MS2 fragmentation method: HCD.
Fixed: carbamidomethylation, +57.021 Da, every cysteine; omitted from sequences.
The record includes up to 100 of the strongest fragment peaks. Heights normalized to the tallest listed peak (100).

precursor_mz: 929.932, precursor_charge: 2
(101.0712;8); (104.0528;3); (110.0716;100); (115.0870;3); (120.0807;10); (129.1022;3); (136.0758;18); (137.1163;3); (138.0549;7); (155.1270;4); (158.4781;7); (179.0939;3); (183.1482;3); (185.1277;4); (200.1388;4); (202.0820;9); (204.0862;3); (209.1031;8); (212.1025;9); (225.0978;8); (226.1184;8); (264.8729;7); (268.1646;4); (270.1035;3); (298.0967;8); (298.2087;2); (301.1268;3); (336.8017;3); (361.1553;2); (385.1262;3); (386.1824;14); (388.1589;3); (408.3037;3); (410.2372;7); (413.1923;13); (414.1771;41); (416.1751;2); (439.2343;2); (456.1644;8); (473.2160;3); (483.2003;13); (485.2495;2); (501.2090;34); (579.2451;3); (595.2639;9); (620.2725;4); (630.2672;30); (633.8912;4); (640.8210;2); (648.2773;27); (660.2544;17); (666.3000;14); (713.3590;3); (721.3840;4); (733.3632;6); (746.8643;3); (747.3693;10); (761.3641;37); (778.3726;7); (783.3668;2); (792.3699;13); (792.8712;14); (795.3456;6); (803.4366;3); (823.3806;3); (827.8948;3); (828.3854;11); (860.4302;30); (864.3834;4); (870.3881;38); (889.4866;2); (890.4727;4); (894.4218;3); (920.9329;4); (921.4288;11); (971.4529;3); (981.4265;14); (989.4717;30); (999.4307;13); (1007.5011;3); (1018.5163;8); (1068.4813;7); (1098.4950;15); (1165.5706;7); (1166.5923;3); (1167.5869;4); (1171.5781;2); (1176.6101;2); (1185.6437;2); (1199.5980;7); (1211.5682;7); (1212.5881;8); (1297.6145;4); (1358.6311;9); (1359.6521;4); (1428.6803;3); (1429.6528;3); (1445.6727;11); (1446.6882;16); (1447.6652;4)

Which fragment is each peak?
m/z 413.1923: y3
m/z 660.2544: y5
m/z 870.3881: y7
m/z 999.4307: y8
m/z 1098.4950: y9
m/z 1211.5682: y10
m/z 1358.6311: y11
m/z 1445.6727: y12
m/z 414.1771: b3
m/z 501.2090: b4
m/z 648.2773: b5
m/z 761.3641: b6
m/z 860.4302: b7
m/z 989.4717: b8
m/z 1199.5980: b10
m/z 1446.6882: b12
m/z 792.3699: b13(2+)
m/z 827.8948: b14(2+)
m/z 981.4265: y8-H2O
m/z 483.2003: b4-H2O
m/z 630.2672: b5-H2O
m/z 971.4529: b8-H2O
m/z 1428.6803: b12-H2O
m/z 783.3668: b13-H2O(2+)
m/z 386.1824: a3
m/z 473.2160: a4
m/z 733.3632: a6
m/z 920.9329: parent-H2O(2+)
m/z 921.4288: parent-NH3(2+)
m/z 209.1031: internal HA
m/z 225.0978: internal HS
m/z 270.1035: internal CH-CO
m/z 298.0967: internal CH
m/z 301.1268: internal YH
m/z 361.1553: internal ISC
m/z 385.1262: internal SCH
m/z 388.1589: internal YHS
m/z 456.1644: internal SCHA
m/z 485.2495: internal HSFL
m/z 595.2639: internal PISCH
m/z 666.3000: internal PISCHA
m/z 110.0716: immonium H
m/z 120.0807: immonium F
m/z 136.0758: immonium Y
m/z 792.8712: b13(2+)+i

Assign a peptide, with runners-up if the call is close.
(ac)-AYHSFLVEPISCHAW (prob. 99%)

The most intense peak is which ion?
The peak at m/z 110.0716 belongs to immonium H, i.e. the immonium ion of histidine.

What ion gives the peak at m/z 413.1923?
For m/z 413.1923, the assignment is y3: the last 3 residues (HAW), charge 1+.

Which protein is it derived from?
Actin-related protein 2/3 complex subunit 1B (ARPC1B, O15143), residues 2 to 16.